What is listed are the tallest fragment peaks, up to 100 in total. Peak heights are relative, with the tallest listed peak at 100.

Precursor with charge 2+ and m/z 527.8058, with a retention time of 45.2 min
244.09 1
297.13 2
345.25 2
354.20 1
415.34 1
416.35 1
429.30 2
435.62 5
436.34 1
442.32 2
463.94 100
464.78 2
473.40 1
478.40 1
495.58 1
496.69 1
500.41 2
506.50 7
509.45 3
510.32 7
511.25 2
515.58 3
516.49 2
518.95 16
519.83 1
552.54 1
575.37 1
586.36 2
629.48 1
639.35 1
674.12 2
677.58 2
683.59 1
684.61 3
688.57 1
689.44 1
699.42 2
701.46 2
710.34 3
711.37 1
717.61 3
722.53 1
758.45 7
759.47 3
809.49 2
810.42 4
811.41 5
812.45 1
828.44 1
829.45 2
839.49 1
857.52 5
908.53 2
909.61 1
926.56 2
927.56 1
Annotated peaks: 701.46 is y6; 758.45 is y7; 463.94 is y9^2; 710.34 is b8; 811.41 is y8-H2O; 518.95 is p-H2O^2; 711.37 is b8 M+1; 759.47 is y7 M+1
Peptide: GAPAGWVAVVK
Confidence in the match: confident, 99%
Modifications: none; Theoretical neutral mass: 1053.5971 Da; Bond coverage: 4 of 10; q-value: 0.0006; Neutral mass: 1053.597 Da

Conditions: Digestion enzyme: trypsin. Tandem mass spectra were obtained on LTQ Orbitrap Velos by means of CID fragmentation. MS2 resolution: low (0.5 m/z tolerance).